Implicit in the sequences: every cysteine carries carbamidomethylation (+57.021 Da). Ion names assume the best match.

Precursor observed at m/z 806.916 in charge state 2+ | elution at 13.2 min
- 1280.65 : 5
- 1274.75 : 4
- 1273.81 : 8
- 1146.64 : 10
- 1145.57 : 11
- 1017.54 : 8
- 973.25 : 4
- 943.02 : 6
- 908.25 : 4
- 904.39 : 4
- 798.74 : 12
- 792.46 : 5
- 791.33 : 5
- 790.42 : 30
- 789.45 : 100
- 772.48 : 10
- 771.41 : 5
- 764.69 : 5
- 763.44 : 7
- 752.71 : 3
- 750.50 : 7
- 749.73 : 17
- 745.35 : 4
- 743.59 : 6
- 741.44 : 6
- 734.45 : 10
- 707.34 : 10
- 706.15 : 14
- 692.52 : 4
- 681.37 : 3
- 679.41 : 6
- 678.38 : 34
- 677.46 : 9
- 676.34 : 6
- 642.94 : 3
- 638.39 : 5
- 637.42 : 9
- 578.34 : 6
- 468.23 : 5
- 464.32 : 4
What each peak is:
* 904.39 = y9
* 1017.54 = y10 +L
* 1145.57 = y11 +Q
* 1273.81 = y12 +K
* 637.42 = y12 2+
* 706.15 = y13 2+ +H
* 749.73 = y14 2+ +S
* 468.23 = b4
* 1280.65 = b12
* 578.34 = b5-H2O
* 692.52 = b6-NH3
* 681.37 = a6
* 798.74 = precursor-NH3 2+
* 1146.64 = y11 13C
* 1274.75 = y12 13C
What it could be:
1. DSHKQLLCGAAVGTR (prob. 99%)
Mods: only the fixed ones | Intensity explained: 29% | From protein: Inosine-5'-monophosphate dehydrogenase 1 (Impdh1, D3ZLZ7) | Protein's organism: Rattus norvegicus | Observed mass: 1611.817 Da

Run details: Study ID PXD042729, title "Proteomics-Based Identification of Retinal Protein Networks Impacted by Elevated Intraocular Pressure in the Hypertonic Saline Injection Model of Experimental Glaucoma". Species sampled: Rattus norvegicus. Sample details: strain: Brown Norway; material: retina; health: ocular hypertension; treatment: hypertonic saline episcleral vein injection; time: 3 weeks after ocular hypertension. Protein digestion was performed with trypsin. The peptides were measured on LTQ Orbitrap Velos. The fragment scans are low resolution (about ±0.5 m/z).